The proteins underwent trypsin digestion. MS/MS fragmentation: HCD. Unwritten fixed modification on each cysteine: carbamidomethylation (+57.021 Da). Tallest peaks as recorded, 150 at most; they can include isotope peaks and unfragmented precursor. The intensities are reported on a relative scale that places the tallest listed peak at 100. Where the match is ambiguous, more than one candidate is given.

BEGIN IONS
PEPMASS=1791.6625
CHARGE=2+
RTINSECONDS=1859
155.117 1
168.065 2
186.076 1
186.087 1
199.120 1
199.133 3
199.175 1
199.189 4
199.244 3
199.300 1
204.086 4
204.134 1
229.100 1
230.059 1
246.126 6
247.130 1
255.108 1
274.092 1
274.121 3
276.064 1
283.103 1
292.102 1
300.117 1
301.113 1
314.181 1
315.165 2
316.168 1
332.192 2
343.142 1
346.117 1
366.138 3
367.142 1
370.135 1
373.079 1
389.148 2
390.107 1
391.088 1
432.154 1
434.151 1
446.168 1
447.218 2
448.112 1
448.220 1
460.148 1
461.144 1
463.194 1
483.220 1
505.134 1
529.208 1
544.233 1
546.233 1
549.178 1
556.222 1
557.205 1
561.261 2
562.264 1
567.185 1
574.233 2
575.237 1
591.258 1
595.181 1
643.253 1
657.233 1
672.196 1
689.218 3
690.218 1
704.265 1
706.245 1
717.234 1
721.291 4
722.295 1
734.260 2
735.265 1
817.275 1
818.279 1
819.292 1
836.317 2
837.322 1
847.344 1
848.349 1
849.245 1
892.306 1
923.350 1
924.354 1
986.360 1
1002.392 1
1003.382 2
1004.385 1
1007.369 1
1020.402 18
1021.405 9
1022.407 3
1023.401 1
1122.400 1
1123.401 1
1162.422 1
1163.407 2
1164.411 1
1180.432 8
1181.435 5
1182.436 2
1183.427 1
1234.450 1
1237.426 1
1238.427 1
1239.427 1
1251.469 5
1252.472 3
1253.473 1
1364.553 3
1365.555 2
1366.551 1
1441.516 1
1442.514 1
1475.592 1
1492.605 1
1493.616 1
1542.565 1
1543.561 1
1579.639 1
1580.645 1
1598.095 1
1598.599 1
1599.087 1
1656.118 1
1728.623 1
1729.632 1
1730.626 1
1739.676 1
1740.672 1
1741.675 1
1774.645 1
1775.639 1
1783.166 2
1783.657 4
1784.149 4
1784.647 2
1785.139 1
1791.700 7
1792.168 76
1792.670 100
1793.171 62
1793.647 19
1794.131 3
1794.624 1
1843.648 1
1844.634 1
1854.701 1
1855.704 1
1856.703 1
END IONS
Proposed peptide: CIDGQCICDDGFTGEDCSQLACPSDCNDQGK, firm, 99%
Formula: C137H212N42O59S6
Calculated mass: 3581.3204 Da
Order not shown by the fragments: C1-I2, Q5-C6, G11-F12, G14-E15, G30-K31
Annotation: 186.087 [internal GQ] | 204.134 [y2] | 246.126 [a2] | 247.130 [a2 iso1] | 274.121 [b2] | 276.064 [internal CD] | 300.117 [internal PSD] | 301.113 [internal DGQ] | 314.181 [y3-H2O] | 315.165 [y3-NH3] | 316.168 [y3-NH3 iso1] | 332.192 [y3] | 346.117 [internal GQC] | 389.148 [b3] | 390.107 [internal DCN] | 391.088 [internal CDD] | 434.151 [internal CIC] | 446.168 [b4] | 447.218 [y4] | 448.112 [internal CDDG] | 448.220 [y4 iso1] | 460.148 [internal CPSD] | 461.144 [internal DGQC] | 505.134 [internal DCND] | 544.233 [y5-NH3] | 549.178 [internal CICD] | 556.222 [b5-H2O] | 557.205 [b5-NH3] | 561.261 [y5] | 562.264 [y5 iso1] | 689.218 [internal PSDCND] | 690.218 [internal PSDCND iso1] | 704.265 [y6-NH3] | 717.234 [b6-NH3] | 721.291 [y6] | 722.295 [y6 iso1] | 734.260 [b6] | 735.265 [b6 iso1] | 819.292 [y7-NH3] | 836.317 [y7] | 837.322 [y7 iso1] | 847.344 [b7] | 848.349 [b7 iso1] | 923.350 [y8] | 924.354 [y8 iso1] | 1002.392 [y9-H2O] | 1003.382 [y9-NH3] | 1004.385 [y9-NH3 iso1] | 1007.369 [b8] | 1020.402 [y9] | 1021.405 [y9 iso1] | 1022.407 [y9 iso2] | 1023.401 [y9 iso3] | 1122.400 [b9] | 1123.401 [b9 iso1] | 1162.422 [y10-H2O] | 1163.407 [y10-NH3] | 1164.411 [y10-NH3 iso1] | 1180.432 [y10] | 1181.435 [y10 iso1] | 1182.436 [y10 iso2] | 1234.450 [y11-NH3] | 1237.426 [b10] | 1238.427 [b10 iso1] | 1239.427 [b10 iso2] | 1251.469 [y11] | 1252.472 [y11 iso1] | 1253.473 [y11 iso2] | 1364.553 [y12] | 1365.555 [y12 iso1] | 1366.551 [y12 iso2] | 1441.516 [b12] | 1442.514 [b12 iso1] | 1475.592 [y13-NH3] | 1492.605 [y13] | 1493.616 [y13 iso1] | 1542.565 [b13] | 1543.561 [b13 iso1] | 1579.639 [y14] | 1580.645 [y14 iso1] | 1728.623 [b15] | 1729.632 [b15 iso1] | 1730.626 [b15 iso2] | 1739.676 [y15] | 1740.672 [y15 iso1] | 1741.675 [y15 iso2] | 1843.648 [b16] | 1854.701 [y16] | 1855.704 [y16 iso1] | 1856.703 [y16 iso2]